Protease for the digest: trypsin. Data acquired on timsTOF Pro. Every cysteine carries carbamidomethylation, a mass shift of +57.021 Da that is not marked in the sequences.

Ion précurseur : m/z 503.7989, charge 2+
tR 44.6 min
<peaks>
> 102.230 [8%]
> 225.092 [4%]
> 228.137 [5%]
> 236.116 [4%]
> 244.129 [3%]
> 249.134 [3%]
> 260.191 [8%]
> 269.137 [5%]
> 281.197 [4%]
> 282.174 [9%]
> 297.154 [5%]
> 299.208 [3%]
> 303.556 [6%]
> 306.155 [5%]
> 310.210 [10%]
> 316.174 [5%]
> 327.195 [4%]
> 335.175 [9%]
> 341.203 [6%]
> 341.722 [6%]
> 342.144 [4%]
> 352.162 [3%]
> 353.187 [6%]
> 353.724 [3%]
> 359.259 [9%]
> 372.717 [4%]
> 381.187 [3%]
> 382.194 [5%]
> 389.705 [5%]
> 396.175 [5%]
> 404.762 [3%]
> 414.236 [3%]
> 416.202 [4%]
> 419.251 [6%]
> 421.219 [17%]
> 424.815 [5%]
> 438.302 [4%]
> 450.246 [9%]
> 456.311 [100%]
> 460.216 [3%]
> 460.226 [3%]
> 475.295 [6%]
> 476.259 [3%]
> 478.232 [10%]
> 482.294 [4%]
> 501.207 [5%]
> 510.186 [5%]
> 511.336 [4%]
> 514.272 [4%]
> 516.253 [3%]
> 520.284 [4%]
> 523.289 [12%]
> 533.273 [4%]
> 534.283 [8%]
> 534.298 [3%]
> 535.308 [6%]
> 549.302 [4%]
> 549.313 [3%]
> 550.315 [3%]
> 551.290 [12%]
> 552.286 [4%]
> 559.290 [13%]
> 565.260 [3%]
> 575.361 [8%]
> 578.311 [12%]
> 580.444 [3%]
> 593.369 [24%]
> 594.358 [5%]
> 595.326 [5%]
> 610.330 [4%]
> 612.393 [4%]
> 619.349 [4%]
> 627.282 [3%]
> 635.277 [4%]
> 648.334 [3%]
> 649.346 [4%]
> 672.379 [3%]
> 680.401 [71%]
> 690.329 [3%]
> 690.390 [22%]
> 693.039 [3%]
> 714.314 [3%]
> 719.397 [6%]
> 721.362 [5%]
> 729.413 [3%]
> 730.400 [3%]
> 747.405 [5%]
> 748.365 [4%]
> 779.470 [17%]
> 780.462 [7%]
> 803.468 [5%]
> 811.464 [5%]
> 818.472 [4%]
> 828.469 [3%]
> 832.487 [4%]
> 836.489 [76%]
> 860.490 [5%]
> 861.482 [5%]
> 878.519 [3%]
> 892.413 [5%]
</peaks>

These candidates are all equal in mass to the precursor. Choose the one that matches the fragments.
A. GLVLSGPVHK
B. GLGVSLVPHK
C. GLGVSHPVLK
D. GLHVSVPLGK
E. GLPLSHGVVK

The answer is C. A count of matched b and y ions gives 3 for A, 8 for B, 13 for C, 5 for D and 3 for E.

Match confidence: 0.99
Peak assignments:
456.311	y4
836.489	y8
680.401	y6
593.369	y5
779.470	y7
523.289	a6
551.290	b6
310.210	internal PVL
359.259	y3
260.191	y2
475.295	y9^2
747.405	b8
228.137	b3
860.490	b9
438.302	y4-H2O
327.195	b4
533.273	b6-H2O
818.472	y8-H2O
414.236	b5
648.334	b7
729.413	b8-H2O